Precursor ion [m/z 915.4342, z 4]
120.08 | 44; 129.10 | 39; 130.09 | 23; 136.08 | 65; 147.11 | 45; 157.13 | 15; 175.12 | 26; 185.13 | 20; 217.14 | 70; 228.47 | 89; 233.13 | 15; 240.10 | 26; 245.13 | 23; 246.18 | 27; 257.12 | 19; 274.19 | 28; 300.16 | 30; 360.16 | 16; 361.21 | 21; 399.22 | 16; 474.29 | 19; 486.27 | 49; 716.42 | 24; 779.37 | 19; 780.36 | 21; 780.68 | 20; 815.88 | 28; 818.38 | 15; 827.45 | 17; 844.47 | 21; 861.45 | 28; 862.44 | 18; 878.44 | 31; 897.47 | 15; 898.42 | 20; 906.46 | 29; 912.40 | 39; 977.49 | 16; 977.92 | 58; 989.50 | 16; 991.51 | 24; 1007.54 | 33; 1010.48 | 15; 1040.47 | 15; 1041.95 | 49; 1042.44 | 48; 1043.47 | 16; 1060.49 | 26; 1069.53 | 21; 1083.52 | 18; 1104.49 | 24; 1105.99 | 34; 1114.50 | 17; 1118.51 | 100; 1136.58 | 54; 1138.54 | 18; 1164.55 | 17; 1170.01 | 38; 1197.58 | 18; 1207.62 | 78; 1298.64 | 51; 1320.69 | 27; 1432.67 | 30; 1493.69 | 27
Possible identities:
1. MLDAKEQEM[+15.9949]TEMRDVMQQQLAEYQELLDVK (60%)
2. MLDAKEQEMTEM[+15.9949]RDVMQQQLAEYQELLDVK (40%)
The doubt is over which residue is modified.
Species: Homo sapiens; Observed mass: 3657.708 Da
Interpreted peaks, assuming the first:
mz,ion
129.10,y1-H2O
130.09,y1-NH3
136.08,imm Y
147.11,y1
157.13,internal-LA-CO
185.13,internal-LA
217.14,a2
245.13,b2
246.18,y2
257.12,internal-QQ
300.16,internal-LDA
360.16,b3
361.21,y3
474.29,y4
716.42,y6
827.45,y7-NH3
844.47,y7
912.40,b15²⁺
977.92,b16²⁺
1007.54,y8
1041.95,b17²⁺
1105.99,b18²⁺
1136.58,y9
1170.01,b19²⁺
1207.62,y10
1320.69,y11

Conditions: Sample source (organism): Homo sapiens. Sample conditions: strain: HEK-293T; material: nuclear extract; extract: mNeonGreen-Trap immunoprecipitation. Enzymatic digestion was performed using trypsin. How were the spectra acquired? On Orbitrap Exploris 480, using HCD.